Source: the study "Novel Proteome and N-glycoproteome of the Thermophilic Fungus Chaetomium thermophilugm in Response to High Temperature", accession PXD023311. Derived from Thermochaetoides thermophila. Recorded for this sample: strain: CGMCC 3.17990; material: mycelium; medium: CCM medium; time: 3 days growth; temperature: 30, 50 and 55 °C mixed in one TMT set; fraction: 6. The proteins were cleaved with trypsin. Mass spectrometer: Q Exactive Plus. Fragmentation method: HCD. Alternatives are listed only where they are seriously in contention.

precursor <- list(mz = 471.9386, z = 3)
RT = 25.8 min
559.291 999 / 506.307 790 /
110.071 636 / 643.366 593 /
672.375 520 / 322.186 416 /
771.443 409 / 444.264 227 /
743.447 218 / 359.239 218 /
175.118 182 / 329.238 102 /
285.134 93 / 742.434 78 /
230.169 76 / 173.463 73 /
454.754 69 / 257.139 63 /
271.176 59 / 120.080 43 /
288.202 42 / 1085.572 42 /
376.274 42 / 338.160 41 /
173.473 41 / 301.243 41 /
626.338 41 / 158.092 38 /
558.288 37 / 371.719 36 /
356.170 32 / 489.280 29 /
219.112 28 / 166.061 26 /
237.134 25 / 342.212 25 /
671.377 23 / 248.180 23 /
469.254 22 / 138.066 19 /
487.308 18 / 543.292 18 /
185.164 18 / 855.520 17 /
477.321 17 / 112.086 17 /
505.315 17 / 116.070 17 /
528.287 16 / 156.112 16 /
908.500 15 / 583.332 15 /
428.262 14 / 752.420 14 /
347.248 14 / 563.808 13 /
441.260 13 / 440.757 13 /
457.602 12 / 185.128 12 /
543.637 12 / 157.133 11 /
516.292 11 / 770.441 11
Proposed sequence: (+229.16)-VDDLVHFALR, 0.99
Chemical formula: C62[13C]4H105N16[15N]O17 | Mass error: -2.8 ppm | Matched intensity: 92% | Protein match: mitochondrial processing peptidase (CTHT_0055060, G0SBW8) | Organism: Chaetomium thermophilum | Observed mass: 1412.794 Da
Fragment matches:
175.118 → y1
288.202 → y2
359.239 → y3
506.307 → y4
643.366 → y5
322.186 → y5^2
742.434 → y6
371.719 → y6^2
855.520 → y7
428.262 → y7^2
1085.572 → y9
543.292 → y9^2
329.238 → b1
444.264 → b2
559.291 → b3
672.375 → b4
771.443 → b5
908.500 → b6
454.754 → b6^2
528.287 → b7^2
563.808 → b8^2
158.092 → y1-NH3
271.176 → y2-NH3
342.212 → y3-NH3
489.280 → y4-NH3
626.338 → y5-NH3
301.243 → a1
743.447 → a5
157.133 → AL-CO internal
185.128 → AL internal
219.112 → FA internal
237.134 → VH internal
257.139 → HF-CO internal
285.134 → HF internal
356.170 → HFA internal
469.254 → HFAL internal
110.071 → Imm-H
112.086 → Imm-R-NH3
120.080 → Imm-F
230.169 → cleaved tag